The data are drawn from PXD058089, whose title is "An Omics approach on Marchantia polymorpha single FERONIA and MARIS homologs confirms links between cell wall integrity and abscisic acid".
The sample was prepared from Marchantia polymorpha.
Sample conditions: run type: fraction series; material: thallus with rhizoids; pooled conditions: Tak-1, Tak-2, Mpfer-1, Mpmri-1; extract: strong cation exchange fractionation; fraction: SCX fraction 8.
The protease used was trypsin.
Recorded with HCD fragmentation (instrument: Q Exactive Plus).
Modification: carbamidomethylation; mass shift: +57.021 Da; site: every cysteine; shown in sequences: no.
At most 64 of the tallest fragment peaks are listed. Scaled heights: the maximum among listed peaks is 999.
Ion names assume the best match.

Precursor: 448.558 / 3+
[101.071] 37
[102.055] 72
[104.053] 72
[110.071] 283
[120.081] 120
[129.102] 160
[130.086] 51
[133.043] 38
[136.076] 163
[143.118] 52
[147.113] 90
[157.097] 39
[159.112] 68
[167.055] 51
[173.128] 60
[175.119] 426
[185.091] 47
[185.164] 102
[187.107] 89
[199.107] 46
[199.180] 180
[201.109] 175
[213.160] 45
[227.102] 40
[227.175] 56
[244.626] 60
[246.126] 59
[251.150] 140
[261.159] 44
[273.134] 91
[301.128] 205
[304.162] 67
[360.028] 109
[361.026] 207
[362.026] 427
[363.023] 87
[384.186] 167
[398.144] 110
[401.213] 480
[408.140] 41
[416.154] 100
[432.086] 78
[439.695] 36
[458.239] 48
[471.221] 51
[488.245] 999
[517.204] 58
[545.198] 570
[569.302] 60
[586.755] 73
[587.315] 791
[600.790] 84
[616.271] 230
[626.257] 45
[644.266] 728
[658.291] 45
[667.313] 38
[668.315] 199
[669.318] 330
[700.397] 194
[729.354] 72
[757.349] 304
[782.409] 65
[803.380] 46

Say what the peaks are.
175.119 y1, 304.162 y2, 401.213 y3, 201.109 y3^2, 488.245 y4, 244.626 y4^2, 587.315 y5, 700.397 y6, 301.128 b2, 416.154 b3, 545.198 b4, 644.266 b5, 757.349 b6, 384.186 y3-NH3, 471.221 y4-NH3, 569.302 y5-H2O, 398.144 b3-H2O, 626.257 b5-H2O, 273.134 a2, 517.204 a4, 616.271 a5, 729.354 a6, 157.097 int. SP-CO, 159.112 int. VS-CO, 185.091 int. SP, 185.164 int. VL-CO, 187.107 int. VS, 199.107 int. PE-CO, 213.160 int. VL, 227.102 int. PE, 408.140 int. YDE, 102.055 imm E, 110.071 imm H, 136.076 imm Y

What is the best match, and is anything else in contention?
{"HYDEVLVSPER": "99%"}